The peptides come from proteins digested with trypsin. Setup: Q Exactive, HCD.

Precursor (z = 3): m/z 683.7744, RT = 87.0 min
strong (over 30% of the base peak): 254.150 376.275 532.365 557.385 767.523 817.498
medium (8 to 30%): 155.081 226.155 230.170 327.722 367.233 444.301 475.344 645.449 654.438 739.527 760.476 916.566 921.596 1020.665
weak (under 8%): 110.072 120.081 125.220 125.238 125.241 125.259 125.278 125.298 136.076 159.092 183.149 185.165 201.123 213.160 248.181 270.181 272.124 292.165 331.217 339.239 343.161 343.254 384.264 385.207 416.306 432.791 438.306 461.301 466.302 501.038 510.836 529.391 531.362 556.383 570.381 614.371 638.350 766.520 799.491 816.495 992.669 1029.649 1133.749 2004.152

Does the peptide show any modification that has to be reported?
Modified: yes (a TMT 6/10/11-plex tag on the N-terminus and a TMT 6/10/11-plex tag on K16).

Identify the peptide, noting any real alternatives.
- [+229.1629]-TLLPIPGVLVGDIGVK[+229.1629] [0.99]

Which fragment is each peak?
767.523: b5+, 532.365: y3+, 557.385: b3+, 817.498: y6+, 376.275: y1+, 254.150: internal PGV, 921.596: b7+, 155.081: internal PG, 645.449: y4+, 475.344: y2+, 230.170: tag ion, 739.527: a5+, 367.233: internal IPGV, 444.301: b2+, 1020.665: b8+, 654.438: b4+, 916.566: y7+, 760.476: y5+, 331.217: b1+, 185.165: internal VL-CO, 272.124: internal VGD, 213.160: internal VL, 466.302: internal PGVLV, 1133.749: b9+, 385.207: internal LVGD, 1029.649: y8+, 529.391: a3+, 992.669: a8+, 416.306: a2+, 799.491: y6-H2O+, 270.181: internal GVL, 343.161: internal GDIG

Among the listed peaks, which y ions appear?
y1, y2, y3, y4, y5, y6, y7 and y8.